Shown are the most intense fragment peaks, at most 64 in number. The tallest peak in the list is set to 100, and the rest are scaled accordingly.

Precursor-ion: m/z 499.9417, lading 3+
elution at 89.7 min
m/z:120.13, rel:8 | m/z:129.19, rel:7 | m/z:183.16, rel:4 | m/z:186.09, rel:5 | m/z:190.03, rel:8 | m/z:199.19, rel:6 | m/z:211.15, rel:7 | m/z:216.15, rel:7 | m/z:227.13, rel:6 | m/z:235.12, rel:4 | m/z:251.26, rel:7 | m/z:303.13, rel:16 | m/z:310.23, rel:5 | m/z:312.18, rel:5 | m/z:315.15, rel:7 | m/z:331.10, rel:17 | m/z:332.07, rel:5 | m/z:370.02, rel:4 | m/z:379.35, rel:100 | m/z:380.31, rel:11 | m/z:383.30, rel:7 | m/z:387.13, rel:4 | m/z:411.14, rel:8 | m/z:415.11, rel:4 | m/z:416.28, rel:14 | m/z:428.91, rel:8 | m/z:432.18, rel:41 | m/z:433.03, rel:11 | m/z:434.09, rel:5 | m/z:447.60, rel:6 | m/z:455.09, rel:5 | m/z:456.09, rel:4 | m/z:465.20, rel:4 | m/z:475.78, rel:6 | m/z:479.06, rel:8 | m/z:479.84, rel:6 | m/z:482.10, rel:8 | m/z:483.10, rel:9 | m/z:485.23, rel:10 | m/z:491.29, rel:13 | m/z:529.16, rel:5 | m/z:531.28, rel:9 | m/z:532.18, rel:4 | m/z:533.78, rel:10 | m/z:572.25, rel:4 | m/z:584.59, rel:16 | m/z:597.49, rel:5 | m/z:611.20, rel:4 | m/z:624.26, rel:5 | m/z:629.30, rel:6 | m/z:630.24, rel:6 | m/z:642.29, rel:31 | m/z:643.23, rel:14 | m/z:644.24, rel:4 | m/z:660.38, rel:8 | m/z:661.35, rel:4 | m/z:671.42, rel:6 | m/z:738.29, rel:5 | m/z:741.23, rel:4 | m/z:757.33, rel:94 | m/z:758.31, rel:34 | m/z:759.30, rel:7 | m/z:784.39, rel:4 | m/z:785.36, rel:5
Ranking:
- (cam)-C(cam)LTPLVPEDLRK (0.75)
Interpreted peaks: 190.03: a1; 303.13: y2; 331.10: b2; 379.35: y6 2+; 416.28: y3; 428.91: y7 2+; 432.18: b3; 433.03: b3 isotope; 485.23: y8 2+; 529.16: b4; 531.28: y4; 532.18: y4 isotope; 533.78: y9 2+; 584.59: y10 2+; 624.26: b5-H2O; 642.29: b5; 643.23: b5 isotope; 660.38: y5; 661.35: y5 isotope; 757.33: y6; 758.31: y6 isotope

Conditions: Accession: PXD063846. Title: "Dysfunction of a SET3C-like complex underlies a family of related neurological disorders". Biological source: Mus musculus. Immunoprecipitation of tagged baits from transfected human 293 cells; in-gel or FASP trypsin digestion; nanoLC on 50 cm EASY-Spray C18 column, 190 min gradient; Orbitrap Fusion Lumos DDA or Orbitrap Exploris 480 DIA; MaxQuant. The sample: material: cells; treatment: bait: wild-type EGFP-ANKRD11. The protease used was trypsin. Fragmentation: HCD. Low-resolution MS/MS; allow 0.5 m/z on fragment masses.